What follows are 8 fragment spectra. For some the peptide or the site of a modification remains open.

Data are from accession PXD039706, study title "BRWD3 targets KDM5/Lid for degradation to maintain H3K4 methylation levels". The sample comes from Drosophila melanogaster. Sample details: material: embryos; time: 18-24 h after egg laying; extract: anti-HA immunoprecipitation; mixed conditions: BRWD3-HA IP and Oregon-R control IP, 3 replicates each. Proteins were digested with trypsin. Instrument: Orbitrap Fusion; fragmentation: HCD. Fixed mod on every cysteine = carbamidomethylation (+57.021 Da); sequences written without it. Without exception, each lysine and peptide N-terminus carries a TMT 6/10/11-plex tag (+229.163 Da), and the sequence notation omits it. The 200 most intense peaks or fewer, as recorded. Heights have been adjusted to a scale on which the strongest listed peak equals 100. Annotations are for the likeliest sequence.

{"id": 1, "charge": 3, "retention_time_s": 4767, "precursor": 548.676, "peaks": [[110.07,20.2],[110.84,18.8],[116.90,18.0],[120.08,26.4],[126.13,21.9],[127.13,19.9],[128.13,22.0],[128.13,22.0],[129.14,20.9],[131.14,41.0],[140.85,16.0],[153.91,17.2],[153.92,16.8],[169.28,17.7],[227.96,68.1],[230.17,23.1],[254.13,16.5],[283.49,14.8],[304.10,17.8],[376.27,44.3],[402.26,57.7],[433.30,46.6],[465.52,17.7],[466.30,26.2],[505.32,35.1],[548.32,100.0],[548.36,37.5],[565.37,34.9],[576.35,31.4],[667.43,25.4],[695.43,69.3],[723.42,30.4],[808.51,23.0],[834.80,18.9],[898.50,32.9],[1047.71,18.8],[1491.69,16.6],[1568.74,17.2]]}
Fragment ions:
b(5)	695.43
b(2)	402.26
y(1)	376.27
tag reporter	131.14
y(2)	505.32
y(3)	576.35
y(4)	723.42
imm. F	120.08
y(6)-H2O^2	466.30
a(5)	667.43
tag ion	230.17
b(6)	808.51
tag reporter	128.13
tag reporter	128.13
tag reporter	126.13
tag reporter	129.14
tag reporter	127.13
Interpretation: TAPPVLIFAEK [0.99]

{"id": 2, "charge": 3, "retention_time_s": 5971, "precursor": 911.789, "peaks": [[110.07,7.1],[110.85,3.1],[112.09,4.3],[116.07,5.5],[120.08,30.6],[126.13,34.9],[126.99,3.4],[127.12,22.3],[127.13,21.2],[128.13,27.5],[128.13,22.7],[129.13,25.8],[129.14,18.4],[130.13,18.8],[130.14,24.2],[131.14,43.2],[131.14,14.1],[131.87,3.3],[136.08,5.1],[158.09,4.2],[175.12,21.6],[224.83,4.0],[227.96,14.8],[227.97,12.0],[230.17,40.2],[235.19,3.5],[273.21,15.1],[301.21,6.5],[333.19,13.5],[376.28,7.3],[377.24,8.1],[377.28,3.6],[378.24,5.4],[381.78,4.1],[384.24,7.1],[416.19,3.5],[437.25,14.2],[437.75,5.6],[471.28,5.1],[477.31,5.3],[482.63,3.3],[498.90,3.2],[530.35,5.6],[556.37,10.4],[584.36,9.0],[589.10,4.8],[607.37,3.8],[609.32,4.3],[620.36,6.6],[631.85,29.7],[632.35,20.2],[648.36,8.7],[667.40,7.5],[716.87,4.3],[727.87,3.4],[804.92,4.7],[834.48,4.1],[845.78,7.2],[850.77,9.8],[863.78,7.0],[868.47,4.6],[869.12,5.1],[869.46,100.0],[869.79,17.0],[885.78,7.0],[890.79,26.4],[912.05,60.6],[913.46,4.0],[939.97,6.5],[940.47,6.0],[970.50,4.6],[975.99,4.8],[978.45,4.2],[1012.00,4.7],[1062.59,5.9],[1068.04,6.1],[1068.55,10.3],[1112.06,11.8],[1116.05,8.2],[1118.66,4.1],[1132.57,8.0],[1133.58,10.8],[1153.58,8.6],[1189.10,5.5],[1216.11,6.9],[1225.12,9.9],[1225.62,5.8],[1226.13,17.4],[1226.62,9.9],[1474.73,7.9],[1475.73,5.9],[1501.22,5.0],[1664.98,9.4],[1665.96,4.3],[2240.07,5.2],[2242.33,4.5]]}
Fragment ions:
y(15)^2	869.46
tag reporter	131.14
tag ion	230.17
tag reporter	126.13
imm. F	120.08
y(11)^2	631.85
tag reporter	128.13
tag reporter	129.13
tag reporter	130.14
tag reporter	128.13
tag reporter	127.12
y(1)	175.12
tag reporter	127.13
y(11)^2 M+1	632.35
tag reporter	130.13
tag reporter	129.14
a(1)	273.21
y(8)^2	437.25
tag reporter	131.14
y(3)	333.19
y(10)-NH3 M+1	1133.58
b(4)-CH4SO	584.36
b(4)	648.36
y(10)-NH3	1132.57
y(13)-NH3	1474.73
b(2)-CH4SO	384.24
a(4)	620.36
b(1)	301.21
y(13)-NH3 M+1	1475.73
y(8)^2 M+1	437.75
b(3)-CH4SO	471.28
imm. R-NH3	112.09
b(7)-H2O	978.45
y(1)-NH3	158.09
Interpretation: AM[+15.9949]SIM[+15.9949]NSFVNDIFERIAAEASR [0.85]

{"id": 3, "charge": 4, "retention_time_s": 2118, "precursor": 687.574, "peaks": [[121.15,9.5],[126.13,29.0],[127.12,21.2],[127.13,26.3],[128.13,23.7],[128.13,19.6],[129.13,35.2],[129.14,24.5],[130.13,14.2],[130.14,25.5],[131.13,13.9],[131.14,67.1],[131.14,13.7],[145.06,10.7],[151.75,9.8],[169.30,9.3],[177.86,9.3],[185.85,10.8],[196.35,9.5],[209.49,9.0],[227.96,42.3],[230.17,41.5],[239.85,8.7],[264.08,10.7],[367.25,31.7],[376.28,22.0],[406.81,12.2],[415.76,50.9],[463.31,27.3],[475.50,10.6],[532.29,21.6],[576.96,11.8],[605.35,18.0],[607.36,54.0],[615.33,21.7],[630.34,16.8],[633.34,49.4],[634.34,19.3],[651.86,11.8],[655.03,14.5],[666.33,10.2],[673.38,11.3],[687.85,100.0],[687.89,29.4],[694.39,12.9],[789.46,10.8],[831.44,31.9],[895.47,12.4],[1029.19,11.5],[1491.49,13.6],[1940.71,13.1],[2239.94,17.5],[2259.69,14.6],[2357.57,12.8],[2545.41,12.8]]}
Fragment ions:
tag reporter	131.14
y(4)	607.36
b(5)	633.34
tag ion	230.17
tag reporter	129.13
b(7)	831.44
tag reporter	126.13
y(2)	463.31
tag reporter	127.13
tag reporter	130.14
tag reporter	129.14
tag reporter	128.13
y(1)	376.28
b(5)-H2O	615.33
b(4)	532.29
tag reporter	127.12
tag reporter	128.13
b(5) M+1	634.34
a(5)	605.35
tag reporter	130.13
tag reporter	131.13
tag reporter	131.14
y(5)	694.39
y(8)	895.47
Interpretation: GGSTTPTPSCSGSTGSGSGGSGSGSSK [0.90]

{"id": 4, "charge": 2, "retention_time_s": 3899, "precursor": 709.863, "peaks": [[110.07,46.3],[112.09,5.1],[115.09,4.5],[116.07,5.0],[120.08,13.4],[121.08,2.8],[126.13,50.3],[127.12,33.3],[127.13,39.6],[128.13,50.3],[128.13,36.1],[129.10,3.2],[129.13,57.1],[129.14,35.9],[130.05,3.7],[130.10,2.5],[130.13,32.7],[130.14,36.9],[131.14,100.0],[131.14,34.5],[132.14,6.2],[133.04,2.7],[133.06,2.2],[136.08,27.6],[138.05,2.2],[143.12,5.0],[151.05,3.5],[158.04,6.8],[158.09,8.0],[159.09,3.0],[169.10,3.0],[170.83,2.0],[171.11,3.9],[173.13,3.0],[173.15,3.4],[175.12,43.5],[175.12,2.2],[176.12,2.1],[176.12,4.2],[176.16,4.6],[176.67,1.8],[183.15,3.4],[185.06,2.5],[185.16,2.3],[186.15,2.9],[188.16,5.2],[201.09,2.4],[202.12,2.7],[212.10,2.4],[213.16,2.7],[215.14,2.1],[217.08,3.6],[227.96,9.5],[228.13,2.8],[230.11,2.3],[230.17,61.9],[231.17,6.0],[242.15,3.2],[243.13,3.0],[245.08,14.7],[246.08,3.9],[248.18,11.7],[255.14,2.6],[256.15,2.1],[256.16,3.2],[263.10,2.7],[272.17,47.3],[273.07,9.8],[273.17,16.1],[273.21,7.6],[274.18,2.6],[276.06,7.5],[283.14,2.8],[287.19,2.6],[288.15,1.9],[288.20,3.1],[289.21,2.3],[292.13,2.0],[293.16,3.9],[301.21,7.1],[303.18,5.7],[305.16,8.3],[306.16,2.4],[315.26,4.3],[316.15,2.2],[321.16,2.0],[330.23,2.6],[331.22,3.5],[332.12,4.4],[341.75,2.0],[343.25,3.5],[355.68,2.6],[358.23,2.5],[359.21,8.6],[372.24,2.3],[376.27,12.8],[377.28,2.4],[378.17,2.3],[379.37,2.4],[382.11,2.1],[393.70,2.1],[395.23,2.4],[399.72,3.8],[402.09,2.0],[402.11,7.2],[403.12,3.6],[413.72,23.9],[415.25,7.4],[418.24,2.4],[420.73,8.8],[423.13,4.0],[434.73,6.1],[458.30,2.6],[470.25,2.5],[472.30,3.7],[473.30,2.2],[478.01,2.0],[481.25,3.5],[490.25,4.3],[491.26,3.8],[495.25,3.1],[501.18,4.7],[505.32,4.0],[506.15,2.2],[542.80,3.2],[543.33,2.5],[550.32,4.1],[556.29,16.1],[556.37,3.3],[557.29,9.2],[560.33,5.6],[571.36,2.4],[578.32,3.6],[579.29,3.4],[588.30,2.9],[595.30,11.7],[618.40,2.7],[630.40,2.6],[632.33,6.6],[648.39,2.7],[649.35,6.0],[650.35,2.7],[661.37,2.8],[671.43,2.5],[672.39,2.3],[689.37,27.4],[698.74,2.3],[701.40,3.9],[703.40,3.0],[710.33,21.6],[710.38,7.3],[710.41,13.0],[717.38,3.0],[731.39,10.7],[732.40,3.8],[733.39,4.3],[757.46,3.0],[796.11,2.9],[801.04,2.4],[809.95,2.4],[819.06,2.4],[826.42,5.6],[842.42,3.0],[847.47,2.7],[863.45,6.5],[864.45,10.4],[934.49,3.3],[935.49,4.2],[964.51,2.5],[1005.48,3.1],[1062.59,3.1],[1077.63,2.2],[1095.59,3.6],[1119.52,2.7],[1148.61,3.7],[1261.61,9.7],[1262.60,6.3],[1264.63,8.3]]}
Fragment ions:
tag reporter	131.14
tag ion	230.17
tag reporter	129.13
tag reporter	126.13
tag reporter	128.13
y(1)	175.12
tag reporter	127.13
tag reporter	130.14
tag reporter	128.13
tag reporter	129.14
tag reporter	131.14
tag reporter	127.12
tag reporter	130.13
imm. Y	136.08
y(4)	556.29
imm. F	120.08
b(5)-NH3	731.39
y(4) M+1	557.29
y(2)-NH3	305.16
y(1)-NH3	158.09
a(1)	273.21
b(2)	415.25
b(1)	301.21
b(4)-NH3	632.33
b(6)	863.45
tag reporter M+1	132.14
b(4)	649.35
tag ion M+1	231.17
imm. R-NH3	112.09
y(1) M+1	176.12
a(3)	550.32
b(5)-NH3 M+1	732.40
b(3)	578.32
b(7)	934.49
imm. F M+1	121.08
b(4) M+1	650.35
y(2)-NH3 M+1	306.16
Interpretation: ANYAVDAYFR [0.65]

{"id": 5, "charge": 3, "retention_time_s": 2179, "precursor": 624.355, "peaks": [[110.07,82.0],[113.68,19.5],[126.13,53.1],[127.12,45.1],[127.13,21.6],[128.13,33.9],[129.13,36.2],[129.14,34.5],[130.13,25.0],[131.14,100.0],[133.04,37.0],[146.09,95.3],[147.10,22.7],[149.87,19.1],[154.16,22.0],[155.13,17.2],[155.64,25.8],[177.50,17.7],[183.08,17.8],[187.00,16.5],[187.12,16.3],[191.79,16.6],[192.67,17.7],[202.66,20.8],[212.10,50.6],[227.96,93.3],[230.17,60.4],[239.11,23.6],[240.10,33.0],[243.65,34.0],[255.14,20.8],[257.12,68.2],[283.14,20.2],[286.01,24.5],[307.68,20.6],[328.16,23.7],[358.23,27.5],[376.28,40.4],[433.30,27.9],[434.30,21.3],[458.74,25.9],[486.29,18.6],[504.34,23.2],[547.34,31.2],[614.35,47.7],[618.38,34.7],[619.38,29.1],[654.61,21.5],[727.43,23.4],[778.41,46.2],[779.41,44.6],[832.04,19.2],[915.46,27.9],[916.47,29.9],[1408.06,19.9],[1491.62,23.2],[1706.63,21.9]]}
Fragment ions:
tag reporter	131.14
tag ion	230.17
tag reporter	126.13
b(3)	614.35
tag reporter	127.12
y(1)	376.28
tag reporter	129.13
tag reporter	129.14
tag reporter	128.13
b(1)	358.23
tag reporter	130.13
b(4)	727.43
y(2)	504.34
tag reporter	127.13
b(2)	486.29
Interpretation: QQQLQQQQQQK [0.90]

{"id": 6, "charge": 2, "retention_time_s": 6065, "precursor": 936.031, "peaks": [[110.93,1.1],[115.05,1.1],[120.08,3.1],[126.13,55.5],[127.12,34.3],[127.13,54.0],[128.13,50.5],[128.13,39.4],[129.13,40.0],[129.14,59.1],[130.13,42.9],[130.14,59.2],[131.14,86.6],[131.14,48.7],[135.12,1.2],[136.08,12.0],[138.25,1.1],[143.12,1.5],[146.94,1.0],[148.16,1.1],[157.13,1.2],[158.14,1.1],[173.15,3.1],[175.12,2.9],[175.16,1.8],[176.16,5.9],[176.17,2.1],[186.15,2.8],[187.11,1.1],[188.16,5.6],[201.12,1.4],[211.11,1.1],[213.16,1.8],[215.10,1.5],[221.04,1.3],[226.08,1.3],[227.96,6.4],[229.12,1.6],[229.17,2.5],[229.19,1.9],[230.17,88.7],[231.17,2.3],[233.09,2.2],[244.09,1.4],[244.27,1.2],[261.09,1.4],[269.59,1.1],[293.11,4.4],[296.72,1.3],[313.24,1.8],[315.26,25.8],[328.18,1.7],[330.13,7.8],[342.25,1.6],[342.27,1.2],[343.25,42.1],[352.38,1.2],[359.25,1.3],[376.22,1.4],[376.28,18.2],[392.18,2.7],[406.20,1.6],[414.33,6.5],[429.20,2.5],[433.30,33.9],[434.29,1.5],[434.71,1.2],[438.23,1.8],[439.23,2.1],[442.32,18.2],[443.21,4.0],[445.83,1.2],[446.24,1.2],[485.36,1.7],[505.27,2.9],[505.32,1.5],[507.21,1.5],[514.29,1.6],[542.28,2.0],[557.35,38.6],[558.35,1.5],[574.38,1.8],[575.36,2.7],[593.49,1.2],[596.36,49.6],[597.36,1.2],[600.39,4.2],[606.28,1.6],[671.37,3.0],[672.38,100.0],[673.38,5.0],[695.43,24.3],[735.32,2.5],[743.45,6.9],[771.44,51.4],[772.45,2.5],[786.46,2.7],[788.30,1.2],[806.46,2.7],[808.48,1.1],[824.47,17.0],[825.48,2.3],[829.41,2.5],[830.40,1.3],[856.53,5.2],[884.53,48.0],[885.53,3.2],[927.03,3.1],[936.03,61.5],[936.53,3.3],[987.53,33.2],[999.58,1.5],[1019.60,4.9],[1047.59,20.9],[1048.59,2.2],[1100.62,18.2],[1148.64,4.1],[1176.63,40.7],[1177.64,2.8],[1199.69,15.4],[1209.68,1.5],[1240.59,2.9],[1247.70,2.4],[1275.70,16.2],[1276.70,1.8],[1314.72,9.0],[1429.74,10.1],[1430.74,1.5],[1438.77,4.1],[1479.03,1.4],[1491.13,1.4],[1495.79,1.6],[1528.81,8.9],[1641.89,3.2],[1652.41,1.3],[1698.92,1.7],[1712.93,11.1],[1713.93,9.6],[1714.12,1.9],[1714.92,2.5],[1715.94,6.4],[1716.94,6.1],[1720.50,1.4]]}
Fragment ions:
b(4)	672.38
tag ion	230.17
tag reporter	131.14
precursor^2	936.03
tag reporter	130.14
tag reporter	129.14
tag reporter	126.13
tag reporter	127.13
b(5)	771.44
tag reporter	128.13
y(3)	596.36
tag reporter	131.14
b(6)	884.53
tag reporter	130.13
b(1)	343.25
b(8)	1176.63
tag reporter	129.13
tag reporter	128.13
b(3)	557.35
tag reporter	127.12
y(2)	433.30
y(6)	987.53
a(1)	315.26
y(4)	695.43
b(7)	1047.59
y(1)	376.28
y(7)	1100.62
b(2)	442.32
y(5)	824.47
b(9)	1275.70
y(8)	1199.69
imm. Y	136.08
y(10)	1429.74
y(9)	1314.72
y(11)	1528.81
internal-VDD	330.13
a(5)	743.45
a(2)	414.33
a(6)	856.53
b(4) M+1	673.38
a(7)	1019.60
internal-YE	293.11
b(10)	1438.77
a(8)	1148.64
internal-DDVI	443.21
precursor^2 M+1	936.53
b(6) M+1	885.53
precursor-H2O^2	927.03
internal-VIYE	505.27
b(8) M+1	1177.64
internal-YEV	392.18
y(5)-H2O	806.46
b(5) M+1	772.45
internal-VDDV	429.20
a(9)	1247.70
tag ion M+1	231.17
y(5) M+1	825.48
b(7) M+1	1048.59
b(9) M+1	1276.70
internal-VI	213.16
internal-DVI	328.18
internal-EV	229.12
b(11)	1495.79
internal-IYE	406.20
internal-VD	215.10
b(3) M+1	558.35
y(10) M+1	1430.74
internal-EV-CO	201.12
internal-VIY	376.22
y(1)-NH3	359.25
y(3) M+1	597.36
internal-VD-CO	187.11
internal-EV-H2O	211.11
Interpretation: LVDDVIYEVYGK [0.99]

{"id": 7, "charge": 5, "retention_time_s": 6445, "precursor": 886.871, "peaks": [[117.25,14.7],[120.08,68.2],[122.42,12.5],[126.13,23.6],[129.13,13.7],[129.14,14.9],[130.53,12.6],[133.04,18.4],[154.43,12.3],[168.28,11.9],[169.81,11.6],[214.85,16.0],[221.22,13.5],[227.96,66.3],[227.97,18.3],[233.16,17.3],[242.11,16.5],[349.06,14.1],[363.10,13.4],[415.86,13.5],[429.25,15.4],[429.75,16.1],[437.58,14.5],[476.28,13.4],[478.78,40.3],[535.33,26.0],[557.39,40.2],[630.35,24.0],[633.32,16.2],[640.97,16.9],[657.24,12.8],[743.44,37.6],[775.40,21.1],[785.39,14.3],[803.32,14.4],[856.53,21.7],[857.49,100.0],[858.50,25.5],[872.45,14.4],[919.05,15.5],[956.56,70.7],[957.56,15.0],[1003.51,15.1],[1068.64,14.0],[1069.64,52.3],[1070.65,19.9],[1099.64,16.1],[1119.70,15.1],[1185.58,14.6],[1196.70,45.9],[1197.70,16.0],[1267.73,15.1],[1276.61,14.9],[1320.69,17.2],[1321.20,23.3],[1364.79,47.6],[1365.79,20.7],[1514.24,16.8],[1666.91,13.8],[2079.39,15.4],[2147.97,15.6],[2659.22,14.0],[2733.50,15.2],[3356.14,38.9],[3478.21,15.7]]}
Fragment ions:
b(6)	857.49
b(7)	956.56
imm. F	120.08
b(8)	1069.64
y(13)	1364.79
y(11)	1196.70
b(3)	557.39
y(6)	743.44
b(6) M+1	858.50
y(5)	630.35
tag reporter	126.13
y(23)^2 M+1	1321.20
y(7)	856.53
y(13) M+1	1365.79
b(8) M+1	1070.65
imm. C(cam)	133.04
y(23)^2	1320.69
internal-PGS	242.11
internal-CKD	633.32
y(10)	1099.64
y(11) M+1	1197.70
y(15)^2	919.05
y(12)	1267.73
b(7) M+1	957.56
tag reporter	129.14
tag reporter	129.13
internal-SDC	363.10
Interpretation: TLLGQDVIFLSDCVGSEVEAACKDPAPGSVILLENVR [0.90]

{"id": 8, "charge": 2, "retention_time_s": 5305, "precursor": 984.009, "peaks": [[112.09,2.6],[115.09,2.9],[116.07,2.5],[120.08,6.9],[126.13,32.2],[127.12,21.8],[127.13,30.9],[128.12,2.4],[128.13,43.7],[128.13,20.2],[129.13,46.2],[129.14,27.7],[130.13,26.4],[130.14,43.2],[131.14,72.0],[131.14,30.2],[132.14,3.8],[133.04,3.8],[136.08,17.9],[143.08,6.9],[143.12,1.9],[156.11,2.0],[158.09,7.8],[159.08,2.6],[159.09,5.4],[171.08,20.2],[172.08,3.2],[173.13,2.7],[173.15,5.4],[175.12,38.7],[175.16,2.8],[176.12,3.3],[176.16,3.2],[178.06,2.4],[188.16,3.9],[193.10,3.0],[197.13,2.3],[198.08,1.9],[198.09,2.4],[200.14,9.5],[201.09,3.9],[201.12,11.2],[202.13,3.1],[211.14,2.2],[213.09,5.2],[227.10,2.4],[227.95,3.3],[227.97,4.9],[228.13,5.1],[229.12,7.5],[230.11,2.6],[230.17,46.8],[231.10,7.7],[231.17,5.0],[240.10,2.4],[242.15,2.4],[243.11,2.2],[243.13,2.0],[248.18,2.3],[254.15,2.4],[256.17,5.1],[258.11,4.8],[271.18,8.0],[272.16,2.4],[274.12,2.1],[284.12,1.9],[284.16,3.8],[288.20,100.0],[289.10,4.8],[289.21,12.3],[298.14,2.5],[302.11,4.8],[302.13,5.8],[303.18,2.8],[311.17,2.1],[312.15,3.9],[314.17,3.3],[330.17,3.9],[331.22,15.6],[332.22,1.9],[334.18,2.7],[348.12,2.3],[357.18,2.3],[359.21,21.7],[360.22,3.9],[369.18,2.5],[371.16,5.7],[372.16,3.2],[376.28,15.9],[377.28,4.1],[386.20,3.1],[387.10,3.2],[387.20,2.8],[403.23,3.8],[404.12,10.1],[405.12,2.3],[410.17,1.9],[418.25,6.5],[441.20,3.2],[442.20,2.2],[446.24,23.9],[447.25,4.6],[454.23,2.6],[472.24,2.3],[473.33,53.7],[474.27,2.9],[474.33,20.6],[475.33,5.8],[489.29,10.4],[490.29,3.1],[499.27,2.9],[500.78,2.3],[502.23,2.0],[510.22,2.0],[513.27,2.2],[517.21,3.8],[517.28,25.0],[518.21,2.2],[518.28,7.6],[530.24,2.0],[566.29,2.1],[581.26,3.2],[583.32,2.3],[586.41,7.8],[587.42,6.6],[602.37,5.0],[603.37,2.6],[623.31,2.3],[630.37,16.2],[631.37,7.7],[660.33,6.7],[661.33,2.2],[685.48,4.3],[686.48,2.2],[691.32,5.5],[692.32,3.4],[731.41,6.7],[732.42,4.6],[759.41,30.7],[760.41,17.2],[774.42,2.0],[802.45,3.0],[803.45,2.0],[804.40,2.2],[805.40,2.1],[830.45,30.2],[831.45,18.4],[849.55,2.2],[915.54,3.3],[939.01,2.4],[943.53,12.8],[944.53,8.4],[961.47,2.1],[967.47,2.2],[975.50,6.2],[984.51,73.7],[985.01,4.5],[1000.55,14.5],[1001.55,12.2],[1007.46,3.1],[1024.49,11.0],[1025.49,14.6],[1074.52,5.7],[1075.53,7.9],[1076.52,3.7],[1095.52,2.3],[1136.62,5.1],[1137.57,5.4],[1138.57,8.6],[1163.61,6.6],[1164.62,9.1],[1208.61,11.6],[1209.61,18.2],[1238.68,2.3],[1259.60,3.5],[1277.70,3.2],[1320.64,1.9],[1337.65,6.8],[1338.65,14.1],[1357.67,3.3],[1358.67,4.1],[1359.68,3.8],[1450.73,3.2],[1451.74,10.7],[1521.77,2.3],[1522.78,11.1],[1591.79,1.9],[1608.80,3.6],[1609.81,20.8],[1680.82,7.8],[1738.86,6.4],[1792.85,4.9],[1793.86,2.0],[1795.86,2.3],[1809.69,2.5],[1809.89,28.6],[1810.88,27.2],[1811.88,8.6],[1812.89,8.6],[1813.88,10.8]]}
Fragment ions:
y(2)	288.20
tag reporter	131.14
tag ion	230.17
tag reporter	129.13
tag reporter	128.13
tag reporter	130.14
y(1)	175.12
tag reporter	126.13
tag reporter	127.13
b(5)	759.41
b(6)	830.45
tag reporter	131.14
tag reporter	129.14
tag reporter	130.13
b(3)	517.28
b(2)	446.24
tag reporter	127.12
b(1)	359.21
tag reporter	128.13
b(6) M+1	831.45
imm. Y	136.08
b(5) M+1	760.41
b(4)	630.37
a(1)	331.22
b(8)	1000.55
b(7)	943.53
y(2) M+1	289.21
b(8) M+1	1001.55
y(10)	1208.61
internal-DI-CO	201.12
y(8)	1024.49
a(3)	489.29
internal-CQD	404.12
b(9) M+1	1164.62
b(7) M+1	944.53
y(2)-NH3	271.18
y(1)-NH3	158.09
b(4) M+1	631.37
b(3) M+1	518.28
internal-DI	229.12
y(11)	1337.65
y(11)-H2O^2	660.33
a(5)	731.41
b(9)	1163.61
a(2)	418.25
y(5)	691.32
y(9)	1137.57
tag ion M+1	231.17
a(4)	602.37
internal-CQ	289.10
a(5) M+1	732.42
b(2) M+1	447.25
internal-EA	201.09
b(1) M+1	360.22
y(3)	403.23
imm. C(cam)	133.04
internal-ICQD	517.21
tag reporter M+1	132.14
y(14)	1608.80
y(5) M+1	692.32
y(1) M+1	176.12
internal-ALE	314.17
a(7)	915.54
y(12)	1450.73
internal-DI-CO M+1	202.13
y(8)-NH3	1007.46
y(3)-NH3	386.20
a(3) M+1	490.29
a(6)	802.45
b(3)-H2O	499.27
internal-IGY	334.18
imm. R-NH3	112.09
a(4) M+1	603.37
internal-SA	159.08
internal-SAL-H2O	254.15
tag reporter	128.12
internal-SAL	272.16
internal-AIG	242.15
y(13)	1521.77
internal-QDI	357.18
internal-CQD M+1	405.12
y(7)	967.47
internal-ICQD M+1	518.21
y(6)	804.40
y(6) M+1	805.40
internal-IC	274.12
internal-LE	243.13
a(6) M+1	803.45
a(1) M+1	332.22
Interpretation: ESALEAIGYICQDIR [0.99]